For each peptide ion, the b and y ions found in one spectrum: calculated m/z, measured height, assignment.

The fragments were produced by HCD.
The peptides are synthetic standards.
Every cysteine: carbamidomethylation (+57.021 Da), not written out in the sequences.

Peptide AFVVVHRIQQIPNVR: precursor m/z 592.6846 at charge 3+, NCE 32
175.1190 31 y1
219.1128 50 b2
274.1874 2 y2
318.1812 29 b3
405.2427 2 b7 2+
417.2496 10 b4
485.2831 18 y4
562.3384 14 y9 2+
589.8433 3 b10 2+
598.3671 4 y5
630.8678 56 y10 2+
653.3770 2 b6
680.4020 100 y11 2+
726.4257 4 y6
729.9362 97 y12 2+
779.4705 71 y13 2+
853.0046 3 y14 2+
854.4843 5 y7
967.5684 4 y8

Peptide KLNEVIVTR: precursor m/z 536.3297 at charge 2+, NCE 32
175.1190 9 y1
242.1863 9 b2
276.1666 5 y2
356.2292 3 b3
375.2350 10 y3
485.2718 3 b4
488.3191 26 y4
584.3402 4 b5
587.3875 28 y5
697.4243 3 b6
716.4301 21 y6
796.4927 2 b7
830.4730 100 y7
943.5571 60 y8

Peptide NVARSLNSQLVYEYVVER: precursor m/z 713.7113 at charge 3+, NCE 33
175.1190 25 y1
214.1186 14 b2
285.1557 1 b3
304.1616 7 y2
378.2116 4 b7 2+
403.2299 15 y3
421.7276 6 b8 2+
441.2568 4 b4
485.7569 14 b9 2+
502.2984 20 y4
528.2889 2 b5
542.2989 21 b10 2+
641.3729 6 b6
665.3617 47 y5
673.3647 2 b12 2+
755.4158 18 b7
794.4043 37 y6
842.4479 9 b8
957.4677 100 y7
963.5076 11 y16 2+
970.5065 47 b9
1056.5360 39 y8
1083.5906 24 b10
1169.6201 10 y9
1182.6589 13 b11

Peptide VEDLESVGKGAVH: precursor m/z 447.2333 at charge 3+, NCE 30
156.0768 100 y1
229.1183 85 b2
255.1452 17 y2
256.1530 4 y5 2+
284.6637 4 y6 2+
326.1823 4 y3
334.1979 6 y7 2+
344.1452 11 b3
377.7140 28 y8 2+
383.2037 26 y4
442.2352 30 y9 2+
457.2293 4 b4
498.7773 30 y10 2+
511.2987 13 y5
543.2773 2 b11 2+
556.2908 64 y11 2+
568.3202 70 y6
620.8120 49 y12 2+
667.3886 28 y7
754.4206 51 y8
883.4632 21 y9
957.4888 4 b9
996.5472 4 y10
1085.5474 6 b11

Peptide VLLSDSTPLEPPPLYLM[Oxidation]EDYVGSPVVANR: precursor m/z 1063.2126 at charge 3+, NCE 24
175.1190 3 y1
213.1598 2 b2
289.1619 6 y2
326.2438 1 b3
360.1990 15 y3
459.2674 9 y4
528.3028 2 b5
615.3348 2 b6
655.3886 27 y6
716.3825 18 b7
742.4206 13 y7
799.4421 59 y8
898.5105 21 y9
926.5193 5 b9
969.9851 2 y17 2+
1018.5115 8 y18 2+
1055.5619 42 b10
1061.5739 9 y10
1067.0378 100 y19 2+
1131.5592 4 y20 2+
1152.6146 2 b11
1176.6007 10 y11
1236.6276 11 y22 2+
1305.6433 8 y12
1452.6787 3 y13
1459.8043 3 b14
1565.7628 3 y14
1622.8676 3 b15

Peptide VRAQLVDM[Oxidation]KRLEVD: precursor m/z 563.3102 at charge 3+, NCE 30
134.0448 38 y1
233.1132 31 y2
453.7393 92 y7 2+
455.2725 38 b4
511.2528 15 y8 2+
568.3566 92 b5
607.3453 8 b10 2+
631.3409 15 y5
667.4250 23 b6
728.4086 92 b12 2+
759.4359 15 y6
777.9429 23 b13 2+
782.4519 100 b7
906.4713 8 y7
1021.4983 23 y8

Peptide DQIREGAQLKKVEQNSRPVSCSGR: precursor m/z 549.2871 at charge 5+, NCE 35
175.1190 100 y1
232.1404 19 y2
240.1052 9 y4 2+
244.0928 85 b2
283.6212 2 y5 2+
319.1725 55 y3
350.1747 6 b6 2+
381.6818 11 y7 2+
385.6932 6 b7 2+
449.7225 4 b8 2+
456.2649 6 b12 3+
459.7323 15 y8 2+
479.2031 30 y4
503.2484 62 y9 2+
513.2780 13 b4
535.2705 53 y14 3+
560.2698 87 y10 2+
566.2351 30 y5
577.9688 47 y15 3+
615.6635 30 y16 3+
624.2991 68 y11 2+
634.3595 13 b11 2+
642.3206 9 b5
658.3497 17 y17 3+
661.0240 4 b17 3+
683.8937 4 b12 2+
688.8204 55 y12 2+
699.3420 19 b6
701.0359 4 y19 3+
738.3546 89 y13 2+
744.0501 9 y20 3+
755.4084 6 b20 3+
762.3563 26 y7
770.3792 21 b7
802.4021 70 y14 2+
866.4496 15 y15 2+
898.4377 9 b8
1011.5218 4 b9

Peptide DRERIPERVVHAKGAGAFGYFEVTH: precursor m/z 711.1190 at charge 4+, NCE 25
156.0768 100 y1
257.1244 33 y2
529.6340 33 b13 3+
615.0063 67 b17 3+
664.0292 67 b18 3+
862.4506 33 b23 3+
896.1331 67 b24 3+
896.4584 67 b7

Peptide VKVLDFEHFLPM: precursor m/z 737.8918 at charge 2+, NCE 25
228.1707 8 b2
247.1111 100 y2
327.2391 4 b3
360.1952 5 y3
440.3231 1 b4
484.7636 2 b8 2+
555.3501 2 b5
558.2979 8 b9 2+
614.8398 13 b10 2+
644.3225 1 y5
663.3663 5 b11 2+
688.3575 2 y11 2+
831.4611 1 b7
920.4335 2 y7
968.5200 2 b8
1035.4604 2 y8
1115.5884 6 b9
1148.5444 3 y9
1228.6725 49 b10
1247.6129 6 y10

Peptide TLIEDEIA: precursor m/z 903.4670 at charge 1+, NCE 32
203.1390 6 y2
215.1390 100 b2
328.2231 29 b3
457.2657 16 b4
572.2926 32 b5
701.3352 22 b6
814.4193 2 b7

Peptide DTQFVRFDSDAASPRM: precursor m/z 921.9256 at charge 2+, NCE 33
345.1405 12 b3
403.2122 9 y3
490.2442 3 y4
492.2089 9 b4
561.2814 3 y5
632.3185 66 y6
747.3784 6 b6
834.3774 34 y8
847.4001 16 b15 2+
864.4121 100 y15 2+
894.4468 6 b7
949.4044 9 y9
1009.4738 25 b8
1096.4728 22 y10
1211.5327 50 b10
1282.5698 6 b11
1353.6069 9 b12
1440.6390 16 b13

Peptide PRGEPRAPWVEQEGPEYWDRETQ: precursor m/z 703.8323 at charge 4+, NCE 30
147.0764 33 y1
248.1241 12 y2
254.1611 3 b2
347.1932 2 b6 2+
382.7117 2 b7 2+
417.6907 4 y6 2+
425.8913 3 b11 3+
440.2252 13 b4
499.2223 5 y7 2+
511.5917 3 b13 3+
524.2778 13 b9 2+
530.5988 3 b14 3+
533.2678 12 y4
573.8120 33 b10 2+
612.2700 18 y9 2+
638.3333 46 b11 2+
640.7808 3 y10 2+
648.2947 38 y5
702.3625 37 b12 2+
722.3448 2 b18 3+
766.8839 44 b13 2+
795.3946 100 b14 2+
812.7208 3 b20 3+
834.3741 51 y6
855.7350 10 b21 3+
889.4176 14 b22 3+
908.4423 51 b16 2+
989.9739 10 b17 2+
997.4374 27 y7
1126.4800 7 y8
1223.5327 6 y9
1280.5542 4 y10

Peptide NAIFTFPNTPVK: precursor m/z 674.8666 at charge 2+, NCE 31
147.1128 14 y1
186.0873 71 b2
246.1812 3 y2
299.1714 91 b3
328.1923 2 y6 2+
343.2340 25 y3
444.2816 7 y4
446.2398 5 b4
525.7845 2 y9 2+
547.2875 3 b5
558.3246 2 y5
655.3774 71 y6
802.4457 34 y7
903.4935 53 y8
1050.5619 100 y9
1163.6459 15 y10

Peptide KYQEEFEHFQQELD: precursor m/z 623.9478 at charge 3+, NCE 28
134.0448 25 y1
247.1288 15 y2
292.1656 1 b2
339.6583 1 b5 2+
420.2242 2 b3
546.2433 5 b8 2+
549.2667 3 b4
619.7775 5 b9 2+
678.3093 4 b5
683.8068 29 b10 2+
747.8361 45 b11 2+
789.8390 2 y12 2+
812.3574 100 b12 2+
825.3777 1 b6
868.8994 15 b13 2+
954.4203 2 b7
1091.4792 2 b8
1238.5476 1 b9